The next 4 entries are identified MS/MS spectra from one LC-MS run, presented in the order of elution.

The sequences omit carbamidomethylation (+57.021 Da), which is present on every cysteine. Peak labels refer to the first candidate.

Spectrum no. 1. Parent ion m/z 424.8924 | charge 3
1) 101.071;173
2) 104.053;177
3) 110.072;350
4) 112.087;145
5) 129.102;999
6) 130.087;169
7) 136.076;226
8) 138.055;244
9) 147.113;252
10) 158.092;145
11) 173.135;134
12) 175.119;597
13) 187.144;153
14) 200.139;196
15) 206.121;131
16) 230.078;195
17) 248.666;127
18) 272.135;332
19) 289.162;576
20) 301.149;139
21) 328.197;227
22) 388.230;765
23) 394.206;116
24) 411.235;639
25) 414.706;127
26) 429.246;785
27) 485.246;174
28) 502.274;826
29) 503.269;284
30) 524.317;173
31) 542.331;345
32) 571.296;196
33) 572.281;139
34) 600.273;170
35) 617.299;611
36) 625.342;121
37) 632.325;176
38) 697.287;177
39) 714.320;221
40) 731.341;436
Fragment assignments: {"y1 +R": 175.119, "y2 +N": 289.162, "y3 +V": 388.230, "y4 +N": 502.274, "y5 +N[+0.9840]": 617.299, "y6 +N": 731.341, "b2 +KA": 200.139, "b3 +Q": 328.197, "b4 +T": 429.246, "b5 +L": 542.331, "y1-NH3": 158.092, "y2-NH3": 272.135, "y4-NH3": 485.246, "y5-NH3": 600.273, "y6-NH3": 714.320, "b4-H2O": 411.235, "b4-H2O 2+": 206.121, "b5-H2O": 524.317, "internal NN[+0.9840]": 230.078, "internal AQT": 301.149, "imm. Q": 101.071, "imm. R-NH3": 112.087}
Peptide: KAQTLNN[+0.9840]NVNR, 95%
Share of listed intensity explained: 66%

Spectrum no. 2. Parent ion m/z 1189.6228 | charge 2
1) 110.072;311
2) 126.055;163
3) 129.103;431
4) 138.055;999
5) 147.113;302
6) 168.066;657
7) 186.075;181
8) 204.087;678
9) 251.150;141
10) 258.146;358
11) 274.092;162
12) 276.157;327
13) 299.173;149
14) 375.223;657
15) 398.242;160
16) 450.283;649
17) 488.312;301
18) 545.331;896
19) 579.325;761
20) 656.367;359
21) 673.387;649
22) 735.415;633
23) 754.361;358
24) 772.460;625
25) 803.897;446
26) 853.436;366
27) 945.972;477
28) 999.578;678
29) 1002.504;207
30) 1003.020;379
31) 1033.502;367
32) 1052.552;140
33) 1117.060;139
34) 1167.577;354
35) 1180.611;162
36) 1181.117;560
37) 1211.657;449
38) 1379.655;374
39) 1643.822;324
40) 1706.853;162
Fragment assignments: {"y1 +K": 147.113, "y2 +E": 276.157, "y3 +V": 375.223, "y4 +L": 488.312, "y5 +G": 545.331, "y6 +Q": 673.387, "y7 +V": 772.460, "y10 +GAV": 999.578, "y12 +PD": 1211.657, "y18": 1643.822, "y22 2+": 1033.502, "b4": 450.283, "b5 +E": 579.325, "b7 +GV": 735.415, "b13": 1167.577, "b15 +PD": 1379.655, "b17 2+ +GA": 754.361, "b18 2+ +V": 803.897, "b19 2+ +V": 853.436, "b21 2+ +QG": 945.972, "b22 2+ +L": 1002.504, "y1-H2O": 129.103, "y2-H2O": 258.146, "y6-NH3": 656.367, "y24-NH3 2+": 1117.060, "parent-H2O 2+": 1180.611, "parent-NH3 2+": 1181.117, "internal LH": 251.150, "internal QGL": 299.173, "internal AVVQ": 398.242, "imm. H": 110.072}
Peptide: KALHEGVGSGSGSPDGAVVQGLVEK, 99%
Share of listed intensity explained: 79%

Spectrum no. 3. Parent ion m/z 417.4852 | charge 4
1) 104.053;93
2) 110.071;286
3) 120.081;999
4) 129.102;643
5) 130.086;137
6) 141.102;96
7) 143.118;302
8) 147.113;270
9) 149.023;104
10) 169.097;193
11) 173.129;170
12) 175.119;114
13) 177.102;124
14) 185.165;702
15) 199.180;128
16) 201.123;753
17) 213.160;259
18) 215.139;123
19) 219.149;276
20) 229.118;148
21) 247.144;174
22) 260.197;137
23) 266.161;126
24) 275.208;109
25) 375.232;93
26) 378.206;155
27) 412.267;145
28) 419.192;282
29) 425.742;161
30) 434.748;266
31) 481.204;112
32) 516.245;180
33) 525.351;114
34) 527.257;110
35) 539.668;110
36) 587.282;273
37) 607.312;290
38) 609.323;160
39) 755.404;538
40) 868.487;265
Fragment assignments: {"y1 +K": 147.113, "y2 +K": 275.208, "y3 +H": 412.267, "y4 +I": 525.351, "y6 +N[+0.9840]D": 755.404, "y6 2+": 378.206, "y7 +L": 868.487, "y7 2+": 434.748, "b2 +FV": 247.144, "b4 +GD": 419.192, "b5 +P": 516.245, "b6 +A": 587.282, "y1-H2O": 129.102, "y1-NH3": 130.086, "y7-H2O 2+": 425.742, "a2": 219.149, "internal PA-CO": 141.102, "internal PA": 169.097, "internal LV-CO": 185.165, "internal LN[+0.9840]-CO": 201.123, "internal LV": 213.160, "internal LN[+0.9840]": 229.118, "internal HK": 266.161, "internal N[+0.9840]DIH": 481.204, "imm. H": 110.071, "imm. F": 120.081}
Peptide: FVGDPALVLN[+0.9840]DIHKK, 99%
Share of listed intensity explained: 79%

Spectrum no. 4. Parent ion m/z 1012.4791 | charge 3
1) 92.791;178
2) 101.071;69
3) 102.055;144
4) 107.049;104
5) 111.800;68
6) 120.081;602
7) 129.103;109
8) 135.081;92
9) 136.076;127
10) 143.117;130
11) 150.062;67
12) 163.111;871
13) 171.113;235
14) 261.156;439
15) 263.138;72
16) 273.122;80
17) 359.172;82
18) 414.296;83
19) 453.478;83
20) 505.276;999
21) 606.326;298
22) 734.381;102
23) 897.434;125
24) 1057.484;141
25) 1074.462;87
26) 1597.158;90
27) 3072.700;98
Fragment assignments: {"y2 +NK": 261.156, "y4 +PF": 505.276, "y5 +T": 606.326, "y6 +Q": 734.381, "y7 +Y": 897.434, "y8 +C": 1057.484, "b2 +GL": 171.113, "y1-H2O": 129.103, "a2": 143.117, "internal PFN": 359.172, "imm. Q": 101.071, "imm. E": 102.055, "imm. F": 120.081, "imm. Y": 136.076}
Peptide: GLNPLNAYSDLAEFLETECYQTPFNK at M+1, 90%
Share of listed intensity explained: 65%

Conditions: Organism(s): Homo sapiens. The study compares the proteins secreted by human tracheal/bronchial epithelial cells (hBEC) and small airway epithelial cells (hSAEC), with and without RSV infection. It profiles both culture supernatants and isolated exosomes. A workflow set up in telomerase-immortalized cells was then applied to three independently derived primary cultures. The proteins had been digested by trypsin. Peptides were fragmented with HCD.